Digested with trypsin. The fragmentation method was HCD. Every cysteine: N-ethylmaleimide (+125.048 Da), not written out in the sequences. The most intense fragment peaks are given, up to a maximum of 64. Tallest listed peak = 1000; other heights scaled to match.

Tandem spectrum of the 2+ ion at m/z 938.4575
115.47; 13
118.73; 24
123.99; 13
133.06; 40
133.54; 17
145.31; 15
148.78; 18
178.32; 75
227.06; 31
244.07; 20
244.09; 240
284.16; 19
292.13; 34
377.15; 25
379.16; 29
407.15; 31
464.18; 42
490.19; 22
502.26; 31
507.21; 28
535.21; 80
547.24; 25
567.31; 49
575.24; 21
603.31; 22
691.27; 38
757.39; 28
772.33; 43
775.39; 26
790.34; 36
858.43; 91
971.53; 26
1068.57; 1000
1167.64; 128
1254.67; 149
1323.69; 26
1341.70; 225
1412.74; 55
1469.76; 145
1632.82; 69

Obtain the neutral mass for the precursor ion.
Applying (m/z − 1.00728) × 2 yields 1874.900 Da.

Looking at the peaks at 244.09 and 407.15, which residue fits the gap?
Spacing 163.06 -> tyrosine (Y), residue mass 163.06.

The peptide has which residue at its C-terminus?
Lysine (K).

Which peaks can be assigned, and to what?
567.31  y5
858.43  y7
971.53  y8
1068.57  y9
1167.64  y10
1254.67  y11
1341.70  y12
1412.74  y13
1469.76  y14
1632.82  y15
244.09  b2
407.15  b3
464.18  b4
535.21  b5
1323.69  y12-H2O
227.06  b2-NH3
691.27  b7-H2O
790.34  b8-H2O
379.16  a3
284.16  int. SVP
292.13  int. QY
603.31  int. PIYQT

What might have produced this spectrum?
- DQYGASSVPIYQTATFK (high)

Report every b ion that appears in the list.
b2, b3, b4 and b5.

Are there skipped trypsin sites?
No missed cleavages.

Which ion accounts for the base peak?
m/z 1068.57 is due to y9, that is, the last 9 residues (PIYQTATFK), charge 1+.

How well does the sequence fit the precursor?
Calc. m/z 938.4598, error -2.4 ppm.